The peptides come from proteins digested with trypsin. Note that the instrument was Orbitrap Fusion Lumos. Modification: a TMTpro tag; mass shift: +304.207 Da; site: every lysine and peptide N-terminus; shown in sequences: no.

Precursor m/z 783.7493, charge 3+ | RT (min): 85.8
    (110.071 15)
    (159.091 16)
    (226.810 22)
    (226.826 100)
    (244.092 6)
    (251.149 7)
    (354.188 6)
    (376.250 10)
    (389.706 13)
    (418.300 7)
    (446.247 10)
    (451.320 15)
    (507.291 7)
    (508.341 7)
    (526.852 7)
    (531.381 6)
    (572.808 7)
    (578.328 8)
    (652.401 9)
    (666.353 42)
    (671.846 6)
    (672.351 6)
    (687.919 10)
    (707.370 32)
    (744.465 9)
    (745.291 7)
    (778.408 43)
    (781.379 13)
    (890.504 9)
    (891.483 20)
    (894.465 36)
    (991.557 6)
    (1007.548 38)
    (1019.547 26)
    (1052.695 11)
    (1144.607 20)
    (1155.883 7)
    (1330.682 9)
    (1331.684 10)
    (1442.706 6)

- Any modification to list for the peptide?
  Negative.

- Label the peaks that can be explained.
  666.353 y6; 781.379 y7 +D; 894.465 y8 +L; 1007.548 y9 +L; 1144.607 y10 +H; 572.808 y10(2+); 1330.682 y11 +W; 376.250 b1 +A; 507.291 b2 +M; 578.328 b3 +A; 707.370 b4 +E; 778.408 b5 +A; 891.483 b6 +L; 1019.547 b7 +Q; 671.846 b9(2+) +WH; 991.557 a7; 251.149 internal HL; 110.071 H immonium; 159.091 W immonium; 672.351 b9(2+) M+1; 1331.684 y11 M+1

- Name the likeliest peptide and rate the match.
  1) AMAEALQWHLLDSGAIYR: secure, 99%